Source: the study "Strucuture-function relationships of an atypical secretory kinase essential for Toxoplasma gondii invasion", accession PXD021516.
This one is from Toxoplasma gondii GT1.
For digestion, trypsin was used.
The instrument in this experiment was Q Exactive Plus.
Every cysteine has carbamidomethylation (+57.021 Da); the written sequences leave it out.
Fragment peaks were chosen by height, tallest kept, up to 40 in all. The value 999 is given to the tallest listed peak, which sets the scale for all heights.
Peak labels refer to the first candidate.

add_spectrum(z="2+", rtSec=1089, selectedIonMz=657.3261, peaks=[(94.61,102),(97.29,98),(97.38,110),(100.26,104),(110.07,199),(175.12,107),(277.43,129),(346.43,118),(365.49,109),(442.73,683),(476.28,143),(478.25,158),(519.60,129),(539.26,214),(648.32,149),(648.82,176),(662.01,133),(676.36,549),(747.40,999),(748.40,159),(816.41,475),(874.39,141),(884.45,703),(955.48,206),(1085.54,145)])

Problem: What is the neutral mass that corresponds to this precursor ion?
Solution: A neutral mass of 1312.638 Da follows from (m/z − 1.00728) × 2.

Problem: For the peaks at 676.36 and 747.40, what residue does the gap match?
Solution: A gap of 71.04 fits alanine (A), residue mass 71.04.

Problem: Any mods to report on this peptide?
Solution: None to report.

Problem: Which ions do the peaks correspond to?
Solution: 175.12 y(1); 476.28 y(4); 676.36 y(6); 747.40 y(7); 884.45 y(8); 442.73 y(8)^2+; 955.48 y(9); 478.25 y(9)^2+; 648.32 precursor-18^2+; 648.82 precursor-17^2+; 110.07 Imm-H

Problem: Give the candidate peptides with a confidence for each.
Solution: GTAEAHAAETVTR
Certainty: near certain